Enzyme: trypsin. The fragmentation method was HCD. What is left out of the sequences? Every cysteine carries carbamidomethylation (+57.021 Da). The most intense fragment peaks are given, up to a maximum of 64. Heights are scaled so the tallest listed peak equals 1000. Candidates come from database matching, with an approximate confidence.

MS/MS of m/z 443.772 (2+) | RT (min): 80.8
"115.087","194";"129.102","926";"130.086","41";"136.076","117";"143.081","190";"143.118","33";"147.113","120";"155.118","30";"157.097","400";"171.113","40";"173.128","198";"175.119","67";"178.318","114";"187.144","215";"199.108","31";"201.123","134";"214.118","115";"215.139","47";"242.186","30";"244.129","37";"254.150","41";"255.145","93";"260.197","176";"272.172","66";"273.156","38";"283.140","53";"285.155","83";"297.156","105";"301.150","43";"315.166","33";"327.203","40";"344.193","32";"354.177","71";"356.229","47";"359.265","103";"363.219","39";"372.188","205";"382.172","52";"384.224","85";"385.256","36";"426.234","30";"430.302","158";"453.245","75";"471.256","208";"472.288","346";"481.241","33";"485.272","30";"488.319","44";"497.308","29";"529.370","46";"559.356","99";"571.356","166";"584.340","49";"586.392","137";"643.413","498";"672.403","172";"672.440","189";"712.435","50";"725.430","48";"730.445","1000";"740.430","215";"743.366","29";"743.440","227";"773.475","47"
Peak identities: {"147.113": "y1", "260.197": "y2", "359.265": "y3", "430.302": "y4", "529.370": "y5", "586.392": "y6", "643.413": "y7", "730.445": "y8", "157.097": "b1", "244.129": "b2", "301.150": "b3", "740.430": "b8", "130.086": "y1-NH3", "242.186": "y2-H2O", "712.435": "y8-H2O", "283.140": "b3-H2O", "129.102": "a1", "273.156": "a3", "143.118": "int(VA-CO)", "171.113": "int(VA)", "214.118": "int(GGV)", "285.155": "int(GGVA)", "327.203": "int(GVAV)"}
Match: [+43.0058]-LSGGVAVIK, probability 0.90
PTMs: carbamylation on the N-terminus | Chemical formula: C39H71N11O12 | Monoisotopic mass: 885.5284 Da | Matched intensity: 52% | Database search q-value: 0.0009